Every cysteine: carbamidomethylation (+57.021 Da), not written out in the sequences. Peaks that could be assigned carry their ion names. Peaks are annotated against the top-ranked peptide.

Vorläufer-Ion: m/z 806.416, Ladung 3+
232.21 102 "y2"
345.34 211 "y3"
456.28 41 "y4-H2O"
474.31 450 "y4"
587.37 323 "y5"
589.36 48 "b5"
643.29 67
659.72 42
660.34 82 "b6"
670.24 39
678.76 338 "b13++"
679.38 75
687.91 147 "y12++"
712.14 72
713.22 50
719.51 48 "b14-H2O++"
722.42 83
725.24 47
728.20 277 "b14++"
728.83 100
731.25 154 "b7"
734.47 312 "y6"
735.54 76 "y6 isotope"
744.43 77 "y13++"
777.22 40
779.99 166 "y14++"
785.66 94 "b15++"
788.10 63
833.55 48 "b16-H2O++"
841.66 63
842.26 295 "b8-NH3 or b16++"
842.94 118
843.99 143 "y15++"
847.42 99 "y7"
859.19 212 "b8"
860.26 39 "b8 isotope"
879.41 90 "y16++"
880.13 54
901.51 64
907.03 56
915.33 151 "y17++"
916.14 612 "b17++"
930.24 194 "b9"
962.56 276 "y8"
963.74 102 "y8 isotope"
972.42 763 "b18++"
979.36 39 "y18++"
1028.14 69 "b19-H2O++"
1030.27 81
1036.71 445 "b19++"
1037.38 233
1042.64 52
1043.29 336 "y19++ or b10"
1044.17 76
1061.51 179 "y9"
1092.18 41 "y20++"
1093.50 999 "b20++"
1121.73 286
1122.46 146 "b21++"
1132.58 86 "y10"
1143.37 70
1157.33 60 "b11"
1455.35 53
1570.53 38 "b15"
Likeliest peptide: FSPQEAAQALNQAVDLFLEIGR 0.99
Mods: none
Formula: C108H169N29O34
Monoisotopic mass: 2416.2387 Da
Share of listed intensity explained: 82%
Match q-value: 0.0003
Protein's organism: Oryza sativa
Measured neutral mass: 2416.226 Da

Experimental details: Sample origin: Oryza sativa. The sample: material: undifferentiated cultured cells; extract: tryptic digest; fraction: IEF fraction 1. The peptides result from digestion with trypsin. Spectrometer: LTQ Orbitrap. Low-resolution MS/MS; allow 0.5 m/z on fragment masses.